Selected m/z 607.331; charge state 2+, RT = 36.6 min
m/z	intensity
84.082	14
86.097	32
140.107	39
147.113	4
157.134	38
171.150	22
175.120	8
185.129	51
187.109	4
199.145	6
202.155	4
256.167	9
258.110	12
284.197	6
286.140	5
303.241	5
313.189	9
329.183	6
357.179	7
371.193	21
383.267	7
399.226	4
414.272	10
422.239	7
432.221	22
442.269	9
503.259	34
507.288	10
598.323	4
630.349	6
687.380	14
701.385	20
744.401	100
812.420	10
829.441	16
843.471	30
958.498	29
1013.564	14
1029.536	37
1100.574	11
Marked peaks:
y_1 +R: 175.120
y_4 +GAE: 432.221
y_5 +A: 503.259
y_6 +K(+56.03): 687.380
y_7 +G: 744.401
y_8 +V: 843.471
y_8++: 422.239
y_9 +D: 958.498
y_10 +A: 1029.536
y_11 +A: 1100.574
b_2 +LA: 185.129
b_3 +A: 256.167
b_4 +D: 371.193
a_2: 157.134
parent-H2O++: 598.323
internal AAD: 258.110
internal ADV: 286.140
internal GK(+56.03)A: 313.189
internal AADV: 357.179
immonium L/I: 86.097
Top hit: LAADVGK(+56.03)AGAER
Conf.: 0.90
Competing matches: none in contention
Mods: propionylation on K7; Monoisotopic mass: 1212.6463 Da; Matched intensity: 69%; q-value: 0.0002; Protein's organism: Homo sapiens; Order taken from the database: G9-E11

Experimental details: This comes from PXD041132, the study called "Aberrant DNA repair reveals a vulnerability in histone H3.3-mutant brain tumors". The sample originates from Homo sapiens. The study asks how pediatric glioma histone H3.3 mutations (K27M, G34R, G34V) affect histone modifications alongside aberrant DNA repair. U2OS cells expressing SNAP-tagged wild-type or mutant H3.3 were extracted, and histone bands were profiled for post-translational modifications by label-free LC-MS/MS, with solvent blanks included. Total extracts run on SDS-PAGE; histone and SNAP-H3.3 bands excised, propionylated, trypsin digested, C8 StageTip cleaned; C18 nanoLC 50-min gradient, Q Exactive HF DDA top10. Conditions of this sample: run type: blank. The protease used was trypsin. Spectra were acquired by HCD fragmentation; the instrument was Q Exactive HF.